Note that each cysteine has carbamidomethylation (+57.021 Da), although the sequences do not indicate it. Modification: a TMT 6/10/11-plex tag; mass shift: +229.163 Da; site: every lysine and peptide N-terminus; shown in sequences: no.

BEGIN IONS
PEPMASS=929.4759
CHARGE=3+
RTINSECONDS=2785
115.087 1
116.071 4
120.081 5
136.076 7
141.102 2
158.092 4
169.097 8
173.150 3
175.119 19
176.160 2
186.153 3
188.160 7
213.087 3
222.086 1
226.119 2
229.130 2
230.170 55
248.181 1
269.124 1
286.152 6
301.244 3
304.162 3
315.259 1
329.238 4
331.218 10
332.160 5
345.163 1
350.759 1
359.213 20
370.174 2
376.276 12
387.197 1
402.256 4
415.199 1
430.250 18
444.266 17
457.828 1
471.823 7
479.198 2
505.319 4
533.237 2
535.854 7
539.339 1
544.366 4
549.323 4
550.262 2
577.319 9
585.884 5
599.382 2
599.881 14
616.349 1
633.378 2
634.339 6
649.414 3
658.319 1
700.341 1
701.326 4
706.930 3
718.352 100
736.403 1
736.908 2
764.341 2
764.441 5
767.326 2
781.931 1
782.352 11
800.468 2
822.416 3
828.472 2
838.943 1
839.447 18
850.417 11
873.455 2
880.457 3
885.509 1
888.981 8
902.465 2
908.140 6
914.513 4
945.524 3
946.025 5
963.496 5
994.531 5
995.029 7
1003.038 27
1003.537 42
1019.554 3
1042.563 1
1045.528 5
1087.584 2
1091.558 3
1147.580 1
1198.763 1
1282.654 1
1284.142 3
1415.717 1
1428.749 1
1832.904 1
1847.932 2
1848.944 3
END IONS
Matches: {"EAFGSELQNKDVLDPAYM(ox)ER": "99%"}
Chemical formula: C116[13C]8H194N28[15N]2O40S | Precursor error: +2.2 ppm | Matched intensity: 70% | Bonds covered: 14 of 19 | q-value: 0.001 | Protein match: Nondiscriminating glutamyl-tRNA synthetase EARS2, mitochondrial (Ears2, Q9CXJ1) | Residues: 382-401 | Residues the ladder does not order: S5-E6, N9-K10, P15-M18
Assigned peaks: 175.12 (y1), 304.16 (y2), 782.35 (y6), 359.21 (b1), 430.25 (b2), 577.32 (b3), 634.34 (b4), 850.42 (b6), 963.50 (b7), 1091.56 (b8), 781.93 (b10++), 839.45 (b11++), 888.98 (b12++), 945.52 (b13++), 1003.04 (b14++), 158.09 (y1-NH3), 286.15 (y2-H2O), 387.20 (y3-CH4SO), 550.26 (y4-CH4SO), 718.35 (y6-CH4SO), 764.34 (y6-H2O), 1045.53 (y9-CH4SO), 994.53 (b14-NH3++), 1042.56 (b15-H2O++), 331.22 (a1), 402.26 (a2), 549.32 (a3), 822.42 (a6), 908.14 (p-CH4SO+++), 332.16 (internal-PAY), 479.20 (internal-PAYM(ox)), 120.08 (imm F), 136.08 (imm Y), 230.17 (tag ion), 946.03 (b13++ 13C), 995.03 (b14-NH3++ 13C), 1003.54 (b14++ 13C)

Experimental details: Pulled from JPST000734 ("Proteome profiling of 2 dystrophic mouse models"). The sample is from Mus musculus. The sample: strain: C57BL/6 background; material: tibialis anterior muscle; health: mixed: healthy and Duchenne muscular dystrophy models; time: 80 weeks of age; multiplexed genotypes: wild type, mdx, mdx52 (3 mice each); fraction: IEF fraction 25. Proteins were subjected to digestion with trypsin. Note that the data were acquired on Q Exactive with HCD fragmentation.